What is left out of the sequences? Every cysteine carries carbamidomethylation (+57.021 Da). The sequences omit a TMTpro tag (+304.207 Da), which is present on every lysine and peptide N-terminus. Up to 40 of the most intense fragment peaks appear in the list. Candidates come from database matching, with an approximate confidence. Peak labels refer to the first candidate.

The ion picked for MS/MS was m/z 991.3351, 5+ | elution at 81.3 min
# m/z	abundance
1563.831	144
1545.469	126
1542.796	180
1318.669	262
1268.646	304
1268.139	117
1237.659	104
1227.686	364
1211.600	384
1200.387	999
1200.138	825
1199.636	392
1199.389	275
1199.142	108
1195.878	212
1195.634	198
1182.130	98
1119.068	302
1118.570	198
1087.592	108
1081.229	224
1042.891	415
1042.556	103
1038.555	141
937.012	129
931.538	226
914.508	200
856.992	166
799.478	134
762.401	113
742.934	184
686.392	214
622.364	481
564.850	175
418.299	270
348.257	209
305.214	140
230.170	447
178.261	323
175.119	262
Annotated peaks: y1 +R (175.119), y9 (931.538), y12 +PQA (1227.686), y20^2 (1038.555), y21^2 +C (1118.570), y23^2 +GE (1211.600), y24^2 +L (1268.139), y25^2 +T (1318.669), y27^3 +GK (1042.556), b1 +L (418.299), b4^2 +YKD (564.850), b5^2 +D (622.364), b6^2 +Q (686.392), b7^2 +L (742.934), b8^2 +L (799.478), b9^2 +D (856.992), b10^2 +D (914.508), intact tag (305.214), y21^2 M+1 (1119.068), y24^2 M+1 (1268.646)
First choice: LYKDDQLLDDGKTLGECGFTSQTARPQAPATVGLAFR [90%]
Mods: only the fixed ones
Monoisotopic mass: 4951.6324 Da
Cleavages seen: 16 of 36
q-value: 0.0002
From protein: Elongin-B (Elob, P62869)
Position in protein: 44-80
Species: Mus musculus

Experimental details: The sample comes from Mus musculus. Conditions of this sample: material: heart. The protease here was trypsin. Spectra from Orbitrap Fusion Lumos, fragmentation method HCD.